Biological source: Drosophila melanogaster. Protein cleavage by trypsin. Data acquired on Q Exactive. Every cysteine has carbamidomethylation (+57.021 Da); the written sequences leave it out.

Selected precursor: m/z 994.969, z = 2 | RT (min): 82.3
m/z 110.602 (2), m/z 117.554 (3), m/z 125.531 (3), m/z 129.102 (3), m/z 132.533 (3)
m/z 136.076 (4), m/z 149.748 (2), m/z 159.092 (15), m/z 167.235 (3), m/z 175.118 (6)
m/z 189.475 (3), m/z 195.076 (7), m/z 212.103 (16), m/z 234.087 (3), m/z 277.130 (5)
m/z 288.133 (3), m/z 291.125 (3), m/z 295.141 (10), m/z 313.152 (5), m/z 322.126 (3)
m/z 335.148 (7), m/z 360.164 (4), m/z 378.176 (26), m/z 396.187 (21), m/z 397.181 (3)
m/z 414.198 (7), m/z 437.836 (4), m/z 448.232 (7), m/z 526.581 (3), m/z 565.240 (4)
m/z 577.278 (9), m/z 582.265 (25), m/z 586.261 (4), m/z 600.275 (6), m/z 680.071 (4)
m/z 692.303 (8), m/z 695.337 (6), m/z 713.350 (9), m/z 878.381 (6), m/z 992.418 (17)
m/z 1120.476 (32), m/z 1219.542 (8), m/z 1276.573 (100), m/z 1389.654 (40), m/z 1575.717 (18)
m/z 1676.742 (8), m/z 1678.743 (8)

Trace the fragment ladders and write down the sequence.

The precursor's neutral mass is 1987.923 Da, given m/z 994.969 and charge 2+.

Reading the y ions from the C-terminus, with water plus a proton (19.018) as the start:
y1 175.118: +156.100 = R
y2 335.148: +160.030 = C(+57.02)
y3 448.232: +113.084 = L/I
y4 577.278: +129.046 = E
y5 692.303: +115.025 = D
y6 878.381: +186.078 = W
y7 992.418: +114.037 = N
y8 1120.476: +128.058 = Q
y9 1219.542: +99.066 = V
y10 1276.573: +57.031 = G
y11 1389.654: +113.081 = L/I
y12 1575.717: +186.063 = W
Last y ion to MH+: 413.21 = a gap of unknown composition

b ions read from the N-terminal end; the starting point is a proton (1.007):
b2 212.103: +211.096 = a gap that fits N + P (order open)
b3 313.152: +101.049 = T
b4 414.198: +101.046 = T
b5 600.275: +186.077 = W
b6 713.350: +113.075 = L/I

Partial sequence: (211.096 Da)TTWLGVQNWDELCR. Leu and Ile weigh the same, so both are written L.

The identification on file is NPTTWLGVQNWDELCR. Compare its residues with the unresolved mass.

NP accounts for the 211.096 gap (calc. 211.096).
Whole peptide: calculated 1987.921 Da, measured 1987.923.

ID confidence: firm, 99%
Peak annotations: 175.118 is y1, 335.148 is y2, 448.232 is y3, 577.278 is y4, 692.303 is y5, 878.381 is y6, 992.418 is y7, 1120.476 is y8, 1219.542 is y9, 1276.573 is y10, 1389.654 is y11, 695.337 is y11 2+, 1575.717 is y12, 212.103 is b2, 313.152 is b3, 414.198 is b4, 600.275 is b5, 713.350 is b6, 195.076 is b2-NH3, 295.141 is b3-H2O, 396.187 is b4-H2O, 582.265 is b5-H2O, 288.133 is internal TW, 159.092 is immonium W